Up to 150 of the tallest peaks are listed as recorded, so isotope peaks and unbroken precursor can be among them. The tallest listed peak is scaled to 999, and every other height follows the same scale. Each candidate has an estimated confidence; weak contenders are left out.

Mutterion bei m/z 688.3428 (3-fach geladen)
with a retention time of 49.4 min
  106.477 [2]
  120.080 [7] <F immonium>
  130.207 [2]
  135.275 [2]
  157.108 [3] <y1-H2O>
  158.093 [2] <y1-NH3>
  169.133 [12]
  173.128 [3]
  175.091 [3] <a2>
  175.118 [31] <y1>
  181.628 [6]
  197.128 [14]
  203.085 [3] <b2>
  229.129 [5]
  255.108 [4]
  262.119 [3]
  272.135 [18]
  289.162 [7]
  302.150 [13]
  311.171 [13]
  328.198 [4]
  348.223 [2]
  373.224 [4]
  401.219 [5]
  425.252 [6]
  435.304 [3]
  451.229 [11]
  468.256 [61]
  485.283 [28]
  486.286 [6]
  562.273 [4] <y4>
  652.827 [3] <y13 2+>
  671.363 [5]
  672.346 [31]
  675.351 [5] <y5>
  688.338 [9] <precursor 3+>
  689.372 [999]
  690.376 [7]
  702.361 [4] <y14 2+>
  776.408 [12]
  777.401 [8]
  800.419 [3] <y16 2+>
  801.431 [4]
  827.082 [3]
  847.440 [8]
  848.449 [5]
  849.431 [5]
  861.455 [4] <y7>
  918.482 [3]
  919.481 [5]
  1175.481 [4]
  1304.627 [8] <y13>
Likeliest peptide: MAFNPVVGGGSNASVIHYSR [90%]
Chemical formula: C90H139N27O27S
Calculated mass: 2062.0054 Da
Precursor mass error: +0.5 ppm
Explained intensity: 6%
Cleavages seen: 8 of 19
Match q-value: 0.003

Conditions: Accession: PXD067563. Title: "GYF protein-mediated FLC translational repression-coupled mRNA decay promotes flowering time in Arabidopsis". This sample is of Arabidopsis thaliana origin. Sample details: material: seedlings; time: 1 week old; genotype: wild type; treatment: GFP-Trap pull-down; extract: GFP-Trap immunoprecipitate, on-bead digest. The peptides result from digestion with trypsin. Spectra were acquired by HCD fragmentation; the instrument was Orbitrap Eclipse.